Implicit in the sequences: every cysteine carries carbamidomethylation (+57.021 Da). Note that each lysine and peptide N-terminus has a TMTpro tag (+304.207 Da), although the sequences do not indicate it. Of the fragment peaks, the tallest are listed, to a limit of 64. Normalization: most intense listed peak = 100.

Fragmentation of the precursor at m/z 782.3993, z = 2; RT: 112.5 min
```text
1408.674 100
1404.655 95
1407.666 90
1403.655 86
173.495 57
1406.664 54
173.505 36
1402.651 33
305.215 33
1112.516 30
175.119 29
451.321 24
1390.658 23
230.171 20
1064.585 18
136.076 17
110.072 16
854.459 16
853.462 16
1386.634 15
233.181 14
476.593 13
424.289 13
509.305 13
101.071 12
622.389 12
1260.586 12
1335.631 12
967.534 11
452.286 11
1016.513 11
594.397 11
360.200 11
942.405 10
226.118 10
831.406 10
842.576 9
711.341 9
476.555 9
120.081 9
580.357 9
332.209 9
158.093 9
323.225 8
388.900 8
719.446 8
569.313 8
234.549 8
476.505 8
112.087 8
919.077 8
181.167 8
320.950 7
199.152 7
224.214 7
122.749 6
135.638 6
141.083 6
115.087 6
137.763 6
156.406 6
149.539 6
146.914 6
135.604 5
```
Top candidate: FGLCAYTSQGR
Certainty: 0.99
Competing matches: none found
Chemical formula: C62[13C]7H107N17[15N]2O20S
Theoretical neutral mass: 1562.7836 Da
Precursor mass error: +0.3 ppm
Bond coverage: 7 of 10
Observed mass: 1562.784 Da
Peak labels: 101.07 Imm-Q | 112.09 Imm-R-NH3 | 120.08 Imm-F | 136.08 Imm-Y | 158.09 y1-NH3 | 175.12 y1 | 305.22 tag ion | 360.20 y3 | 424.29 a1 | 452.29 b1 | 509.31 b2 | 594.40 a3 | 622.39 b3 | 711.34 y6 | 853.46 b5 | 854.46 b5 M+1 | 942.41 y8 | 1016.51 b6 | 1112.52 y10

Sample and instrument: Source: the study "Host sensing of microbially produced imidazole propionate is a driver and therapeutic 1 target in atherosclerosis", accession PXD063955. The material is from Mus musculus. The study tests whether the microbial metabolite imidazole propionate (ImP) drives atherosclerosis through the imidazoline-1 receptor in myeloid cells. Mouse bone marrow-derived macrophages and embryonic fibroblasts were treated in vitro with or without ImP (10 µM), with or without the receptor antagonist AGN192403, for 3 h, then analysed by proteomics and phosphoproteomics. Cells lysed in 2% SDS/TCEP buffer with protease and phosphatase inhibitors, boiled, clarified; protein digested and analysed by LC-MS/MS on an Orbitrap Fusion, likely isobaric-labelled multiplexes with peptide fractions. Proteins were proteolysed with trypsin. The instrument was Orbitrap Fusion, and the fragmentation method was HCD.